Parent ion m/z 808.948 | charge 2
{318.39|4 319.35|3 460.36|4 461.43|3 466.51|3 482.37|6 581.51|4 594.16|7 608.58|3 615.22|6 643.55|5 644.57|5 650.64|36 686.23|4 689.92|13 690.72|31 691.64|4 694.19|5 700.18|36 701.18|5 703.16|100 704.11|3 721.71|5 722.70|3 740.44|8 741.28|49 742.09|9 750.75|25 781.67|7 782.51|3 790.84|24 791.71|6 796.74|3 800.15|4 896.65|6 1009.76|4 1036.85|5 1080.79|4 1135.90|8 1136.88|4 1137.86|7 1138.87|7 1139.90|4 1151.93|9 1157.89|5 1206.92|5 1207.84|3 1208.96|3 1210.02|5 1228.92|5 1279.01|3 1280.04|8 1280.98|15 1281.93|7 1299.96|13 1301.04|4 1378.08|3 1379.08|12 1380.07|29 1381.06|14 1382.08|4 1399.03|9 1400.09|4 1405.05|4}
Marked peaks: -
Assignment: no reliable match

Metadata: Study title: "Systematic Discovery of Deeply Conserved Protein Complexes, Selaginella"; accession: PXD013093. Sample from Selaginella moellendorffii. Experimental condition: run type: fraction series; material: green tissue; extract: native protein extract, size exclusion chromatography; fraction: SEC fraction 26. The sample was digested using trypsin. The measurements were made on Orbitrap Fusion Lumos. The fragment scans are low resolution (about ±0.5 m/z).